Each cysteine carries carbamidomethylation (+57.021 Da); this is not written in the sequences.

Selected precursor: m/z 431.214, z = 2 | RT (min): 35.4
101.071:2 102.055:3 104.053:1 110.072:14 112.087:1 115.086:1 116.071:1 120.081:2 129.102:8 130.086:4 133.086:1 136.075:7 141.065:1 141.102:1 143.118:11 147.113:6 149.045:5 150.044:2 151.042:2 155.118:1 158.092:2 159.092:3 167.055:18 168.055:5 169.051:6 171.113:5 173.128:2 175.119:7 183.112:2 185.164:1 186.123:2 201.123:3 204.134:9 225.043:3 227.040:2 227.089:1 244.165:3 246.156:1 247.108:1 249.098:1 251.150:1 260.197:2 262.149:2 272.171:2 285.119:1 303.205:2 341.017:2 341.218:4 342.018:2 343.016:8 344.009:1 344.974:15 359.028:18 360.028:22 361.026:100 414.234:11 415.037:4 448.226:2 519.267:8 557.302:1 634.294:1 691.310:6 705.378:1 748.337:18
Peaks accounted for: 175.119 y1 | 262.149 y2 | 448.226 y3 | 519.267 y4 | 634.294 y5 | 691.310 y6 | 748.337 y7 | 171.113 b2 | 158.092 y1-NH3 | 143.118 a2 | 112.087 imm(R-NH3) | 159.092 imm(W)
Peptide: LGGDAWSR
Estimated probability: 0.99
Calculated monoisotopic mass: 860.4141 Da
Stretches of unproven order: none

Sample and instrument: enzyme=trypsin. Spectra from Q Exactive HF, fragmentation method HCD.